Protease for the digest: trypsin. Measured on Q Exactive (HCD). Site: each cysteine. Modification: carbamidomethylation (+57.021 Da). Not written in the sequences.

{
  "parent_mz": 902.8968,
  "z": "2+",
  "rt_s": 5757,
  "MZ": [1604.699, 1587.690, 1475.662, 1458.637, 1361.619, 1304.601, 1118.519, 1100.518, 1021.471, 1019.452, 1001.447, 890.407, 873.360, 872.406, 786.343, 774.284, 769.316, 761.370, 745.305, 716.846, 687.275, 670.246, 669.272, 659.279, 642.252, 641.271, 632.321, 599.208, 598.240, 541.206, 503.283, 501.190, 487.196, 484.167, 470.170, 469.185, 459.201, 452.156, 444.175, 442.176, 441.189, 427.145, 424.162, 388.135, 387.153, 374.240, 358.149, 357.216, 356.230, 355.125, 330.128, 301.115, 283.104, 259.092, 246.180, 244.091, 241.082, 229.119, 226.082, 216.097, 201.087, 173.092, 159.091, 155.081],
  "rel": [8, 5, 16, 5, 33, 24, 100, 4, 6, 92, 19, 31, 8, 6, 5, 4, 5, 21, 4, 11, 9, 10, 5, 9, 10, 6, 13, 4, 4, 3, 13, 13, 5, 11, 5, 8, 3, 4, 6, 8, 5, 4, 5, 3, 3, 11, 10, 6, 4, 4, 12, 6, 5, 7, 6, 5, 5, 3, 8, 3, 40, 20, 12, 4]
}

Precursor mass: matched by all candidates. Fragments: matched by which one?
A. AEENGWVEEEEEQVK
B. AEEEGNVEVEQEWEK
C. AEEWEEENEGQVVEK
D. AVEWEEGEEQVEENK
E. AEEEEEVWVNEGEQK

A.

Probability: 99%
Marked peaks:
imm. W	159.091
a2	173.092
b2	201.087
internal EN-CO	216.097
internal EN-H2O	226.082
internal VE	229.119
internal EE-H2O	241.082
internal EN	244.091
y2	246.180
internal EE	259.092
internal ENG-H2O	283.104
internal ENG	301.115
b3	330.128
y3-H2O	356.230
y3-NH3	357.216
internal NGW	358.149
y3	374.240
internal EEQ	387.153
internal EEE	388.135
b4-NH3	427.145
b4	444.175
b5-NH3	484.167
internal ENGW	487.196
b5	501.190
y4	503.283
y5	632.321
a6	659.279
b6-H2O	669.272
b6-NH3	670.246
b6	687.275
y6	761.370
b7-NH3	769.316
b7	786.343
y7-H2O	872.406
y7	890.407
y8-H2O	1001.447
y8	1019.452
y9-H2O	1100.518
y9	1118.519
y10	1304.601
y11	1361.619
y12-NH3	1458.637
y12	1475.662
y13-NH3	1587.690
y13	1604.699